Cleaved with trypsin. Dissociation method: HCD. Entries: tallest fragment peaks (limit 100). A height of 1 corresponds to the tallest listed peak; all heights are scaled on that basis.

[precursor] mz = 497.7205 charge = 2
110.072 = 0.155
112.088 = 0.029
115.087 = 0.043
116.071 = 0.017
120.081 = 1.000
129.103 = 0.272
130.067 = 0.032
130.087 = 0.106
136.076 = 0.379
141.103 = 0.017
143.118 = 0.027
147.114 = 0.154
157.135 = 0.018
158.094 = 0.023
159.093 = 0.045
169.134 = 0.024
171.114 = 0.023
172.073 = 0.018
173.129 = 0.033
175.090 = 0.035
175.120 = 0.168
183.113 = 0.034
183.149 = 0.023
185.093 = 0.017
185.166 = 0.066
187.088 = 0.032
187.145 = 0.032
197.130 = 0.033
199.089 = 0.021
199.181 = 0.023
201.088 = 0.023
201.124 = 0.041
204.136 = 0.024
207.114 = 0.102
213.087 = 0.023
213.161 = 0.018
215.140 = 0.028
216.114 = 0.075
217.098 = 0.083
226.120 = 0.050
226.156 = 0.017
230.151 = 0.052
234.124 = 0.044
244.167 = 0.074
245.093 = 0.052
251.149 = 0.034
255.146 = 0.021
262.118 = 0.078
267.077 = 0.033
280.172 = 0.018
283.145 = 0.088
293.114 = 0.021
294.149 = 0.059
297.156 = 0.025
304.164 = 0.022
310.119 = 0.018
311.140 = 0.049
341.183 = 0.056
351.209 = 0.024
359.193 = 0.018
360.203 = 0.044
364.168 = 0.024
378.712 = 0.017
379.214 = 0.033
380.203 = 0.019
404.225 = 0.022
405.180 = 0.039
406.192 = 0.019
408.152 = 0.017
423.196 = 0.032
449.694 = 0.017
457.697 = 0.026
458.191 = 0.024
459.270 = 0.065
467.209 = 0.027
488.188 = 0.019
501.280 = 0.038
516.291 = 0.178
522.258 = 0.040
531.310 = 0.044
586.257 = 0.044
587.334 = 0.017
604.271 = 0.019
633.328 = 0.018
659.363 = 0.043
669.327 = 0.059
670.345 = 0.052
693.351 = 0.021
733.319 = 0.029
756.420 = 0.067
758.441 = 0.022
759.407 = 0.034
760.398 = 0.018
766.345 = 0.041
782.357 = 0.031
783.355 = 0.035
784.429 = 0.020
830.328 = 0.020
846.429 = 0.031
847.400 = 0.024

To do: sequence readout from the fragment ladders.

For the precursor at m/z 497.7205 in charge state 2+, the neutral mass is 993.426 Da.

From a start of water plus a proton (19.018), the y ions read from the C-terminal end:
y1 147.114: +128.096 = K
y2 294.149: +147.035 = M(+15.99)
y3 423.196: +129.047 = E
y4 586.257: +163.061 = Y
y5 733.319: +147.062 = F
Last y -> MH+ (whole peptide): 261.11 = possibly F + N

That gives [261.11]FYEM(+15.99)K; these steps do not settle the rest.

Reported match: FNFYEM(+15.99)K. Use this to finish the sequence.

261.11: FN, 261.111 by calculation
The peptide's calculated mass is 993.427 Da.

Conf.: 99%
Peak annotations: 120.081 imm(F); 136.076 imm(Y); 129.103 y1-H2O+; 147.114 y1+; 130.087 y1-NH3+; 262.118 b2+; 669.327 y5-CH4SO+; 294.149 y2+; 245.093 b2-NH3+; 230.151 y2-CH4SO+; 234.124 a2+; 586.257 y4+; 522.258 y4-CH4SO+; 405.180 y3-H2O+; 423.196 y3+; 733.319 y5+; 830.328 b6-H2O+; 359.193 y3-CH4SO+